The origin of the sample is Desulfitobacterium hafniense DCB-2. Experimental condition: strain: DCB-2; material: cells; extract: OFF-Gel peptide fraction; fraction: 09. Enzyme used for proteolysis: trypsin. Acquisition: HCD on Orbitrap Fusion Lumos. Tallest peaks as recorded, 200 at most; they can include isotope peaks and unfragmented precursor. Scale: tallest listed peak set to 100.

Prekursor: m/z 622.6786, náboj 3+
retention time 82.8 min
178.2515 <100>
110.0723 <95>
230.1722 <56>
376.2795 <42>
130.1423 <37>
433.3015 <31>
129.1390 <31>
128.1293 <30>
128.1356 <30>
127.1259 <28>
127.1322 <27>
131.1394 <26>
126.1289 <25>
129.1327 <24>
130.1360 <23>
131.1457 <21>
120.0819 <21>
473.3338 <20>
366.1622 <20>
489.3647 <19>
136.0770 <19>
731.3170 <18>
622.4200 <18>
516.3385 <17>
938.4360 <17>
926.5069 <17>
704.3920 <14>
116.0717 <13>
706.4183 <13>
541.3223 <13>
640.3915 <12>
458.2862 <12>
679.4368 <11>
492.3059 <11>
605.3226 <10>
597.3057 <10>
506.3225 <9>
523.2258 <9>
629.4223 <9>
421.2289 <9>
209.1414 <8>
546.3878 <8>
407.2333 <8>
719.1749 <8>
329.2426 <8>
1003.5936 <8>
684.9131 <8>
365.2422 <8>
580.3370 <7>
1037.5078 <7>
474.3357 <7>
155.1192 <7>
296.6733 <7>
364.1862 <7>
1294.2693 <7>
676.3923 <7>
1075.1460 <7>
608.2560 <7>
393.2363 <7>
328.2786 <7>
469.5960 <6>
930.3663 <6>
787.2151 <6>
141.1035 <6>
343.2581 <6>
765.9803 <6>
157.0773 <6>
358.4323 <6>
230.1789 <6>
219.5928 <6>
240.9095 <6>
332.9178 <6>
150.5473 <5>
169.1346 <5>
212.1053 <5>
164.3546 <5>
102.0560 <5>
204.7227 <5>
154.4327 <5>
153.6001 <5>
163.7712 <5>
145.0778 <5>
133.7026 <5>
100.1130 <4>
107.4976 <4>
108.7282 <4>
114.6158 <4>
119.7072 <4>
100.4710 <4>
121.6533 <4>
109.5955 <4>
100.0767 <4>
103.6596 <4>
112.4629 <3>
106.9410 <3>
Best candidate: [+229.1629]-IDM[+15.9949]VHVGYC[+57.0215]IGK[+229.1629] (0.99)
Modifications: a TMT 6/10/11-plex tag on the N-terminus, oxidation on M3, carbamidomethylation on C9 and a TMT 6/10/11-plex tag on K12 | Chemical formula: C77[13C]8H138N18[15N]2O22S2 | Explained intensity: 52% | Cleavages seen: 10 of 11 | Species: Desulfitobacterium hafniense | Measured neutral mass: 1865.014 Da | Order not fixed by the main ion series: G7-Y8
Identified fragments: y1+ at 376.2795, y2+ at 433.3015, y3+ at 546.3878, y4+ at 706.4183, y6+ at 926.5069, b1+ at 343.2581, b2+ at 458.2862, b3+ at 605.3226, b4+ at 704.3920, b5++ at 421.2289, b3-CH4SO+ at 541.3223, b4-CH4SO+ at 640.3915, a4+ at 676.3923, imm(H) at 110.0723, imm(Y) at 136.0770, intact tag at 230.1722, reporter ion at 126.1289, reporter ion at 127.1259, reporter ion at 127.1322, reporter ion at 128.1293, reporter ion at 128.1356, reporter ion at 129.1327, reporter ion at 129.1390, reporter ion at 130.1360, reporter ion at 130.1423, reporter ion at 131.1394, reporter ion at 131.1457